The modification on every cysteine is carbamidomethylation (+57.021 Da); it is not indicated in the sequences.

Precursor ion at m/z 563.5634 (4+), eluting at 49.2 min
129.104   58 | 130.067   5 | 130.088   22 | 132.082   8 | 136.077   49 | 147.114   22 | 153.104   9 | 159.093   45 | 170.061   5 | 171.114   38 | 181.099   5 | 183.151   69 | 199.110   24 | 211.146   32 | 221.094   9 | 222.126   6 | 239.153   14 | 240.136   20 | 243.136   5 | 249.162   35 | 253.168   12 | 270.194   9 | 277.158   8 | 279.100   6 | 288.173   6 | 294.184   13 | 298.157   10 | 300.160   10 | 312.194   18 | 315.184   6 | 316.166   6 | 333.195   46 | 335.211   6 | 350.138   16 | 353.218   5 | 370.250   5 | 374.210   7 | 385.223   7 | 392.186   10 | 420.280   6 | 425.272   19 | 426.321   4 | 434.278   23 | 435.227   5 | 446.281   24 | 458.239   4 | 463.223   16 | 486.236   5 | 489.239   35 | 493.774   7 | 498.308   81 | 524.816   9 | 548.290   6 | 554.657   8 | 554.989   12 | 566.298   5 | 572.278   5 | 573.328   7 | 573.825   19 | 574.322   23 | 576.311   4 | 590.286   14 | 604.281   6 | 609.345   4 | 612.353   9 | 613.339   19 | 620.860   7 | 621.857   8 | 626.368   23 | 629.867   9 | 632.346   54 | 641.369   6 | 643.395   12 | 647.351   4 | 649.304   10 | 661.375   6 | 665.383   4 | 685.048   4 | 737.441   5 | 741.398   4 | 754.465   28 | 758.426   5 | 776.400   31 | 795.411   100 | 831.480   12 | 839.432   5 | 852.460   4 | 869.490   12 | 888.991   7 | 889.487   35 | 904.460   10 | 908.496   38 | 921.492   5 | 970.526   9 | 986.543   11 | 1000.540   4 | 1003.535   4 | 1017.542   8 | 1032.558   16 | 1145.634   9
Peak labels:
147.114 y1 +K
333.195 y2 +W
446.281 y3 +L
632.346 y5 +GE
795.411 y6 +Y
908.496 y7 +I
831.480 y13(2+)
554.657 y13(3+)
888.991 y14(2+) +D
970.526 y15(2+) +Y
647.351 y15(3+)
685.048 y16(3+) +L
199.110 b2 +TP
312.194 b3 +L
590.286 b5 +YD
129.104 y1-18
130.088 y1-17
315.184 y2-18
316.166 y2-17
573.825 y9-18(2+)
181.099 b2-18
294.184 b3-18
572.278 b5-18
171.114 a2
300.160 internal GEL
350.138 internal YGE
370.250 internal QKI
374.210 internal PLY
385.223 internal DLR
392.186 internal LYD
463.223 internal IYGE
486.236 internal GELW
489.239 internal PLYD
498.308 internal DLRI
548.290 internal YDLR
758.426 internal PLYDLR
136.077 imm. Y
159.093 imm. W
554.989 y13(3+) isotope
574.322 y9-18(2+) isotope
Likeliest peptide: TPLYDLRIDQKIYGELWK [99%]
Modified residues: none | Monoisotopic mass: 2250.2049 Da | Precursor mass error: +8.7 ppm | Precursor neutral mass: 2250.224 Da | Residues the ladder does not order: T1-P2, L6-K11, G14-E15

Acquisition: The analysed material came from Homo sapiens. The protease used was trypsin. Fragmented using HCD.